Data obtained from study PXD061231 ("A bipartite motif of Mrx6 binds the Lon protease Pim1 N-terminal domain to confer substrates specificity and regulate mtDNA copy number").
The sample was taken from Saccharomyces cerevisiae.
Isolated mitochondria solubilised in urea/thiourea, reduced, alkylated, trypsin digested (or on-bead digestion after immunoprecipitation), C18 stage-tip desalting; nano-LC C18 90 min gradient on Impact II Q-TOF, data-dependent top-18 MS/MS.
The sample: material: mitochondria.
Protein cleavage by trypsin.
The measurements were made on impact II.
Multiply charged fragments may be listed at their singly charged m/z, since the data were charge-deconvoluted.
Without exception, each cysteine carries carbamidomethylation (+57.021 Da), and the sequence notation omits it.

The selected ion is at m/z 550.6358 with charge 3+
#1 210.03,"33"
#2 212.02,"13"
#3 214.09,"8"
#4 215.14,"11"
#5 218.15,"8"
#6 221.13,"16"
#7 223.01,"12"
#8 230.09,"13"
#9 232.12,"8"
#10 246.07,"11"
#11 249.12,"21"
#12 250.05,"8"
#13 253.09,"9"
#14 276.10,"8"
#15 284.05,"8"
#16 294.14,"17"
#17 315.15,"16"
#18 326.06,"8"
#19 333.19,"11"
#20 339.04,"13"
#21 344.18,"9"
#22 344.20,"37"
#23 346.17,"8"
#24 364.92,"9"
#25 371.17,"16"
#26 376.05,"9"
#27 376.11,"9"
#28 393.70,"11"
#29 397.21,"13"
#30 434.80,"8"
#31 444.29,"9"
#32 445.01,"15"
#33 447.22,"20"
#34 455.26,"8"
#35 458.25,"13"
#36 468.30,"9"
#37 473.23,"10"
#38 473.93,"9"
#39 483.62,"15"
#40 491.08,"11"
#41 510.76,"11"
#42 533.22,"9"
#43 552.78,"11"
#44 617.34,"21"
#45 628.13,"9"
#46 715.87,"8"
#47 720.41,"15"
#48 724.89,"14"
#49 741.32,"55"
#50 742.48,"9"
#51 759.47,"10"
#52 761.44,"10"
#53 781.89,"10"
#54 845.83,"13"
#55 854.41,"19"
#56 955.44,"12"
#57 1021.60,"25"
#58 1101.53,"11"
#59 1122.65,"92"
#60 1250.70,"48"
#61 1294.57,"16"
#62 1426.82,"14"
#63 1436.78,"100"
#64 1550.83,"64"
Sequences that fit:
#1 VNWQTLFMVSLRR	95%
Formula: C75H120N22O18S | Precursor mass error: -1.0 ppm | Share of listed intensity explained: 33% | Protein match: Cytochrome B pre-mRNA-processing protein 2 (CBP2, P03874) | Species: Saccharomyces cerevisiae | Neutral mass: 1648.886 Da | Order not fixed by the main ion series: L6-F7, M8-R13
Assigned peaks: y10-NH3^2+ = 617.34 | y6 = 761.44 | y8 = 1021.60 | y9 = 1122.65 | y10 = 1250.70 | y11 = 1436.78 | y12 = 1550.83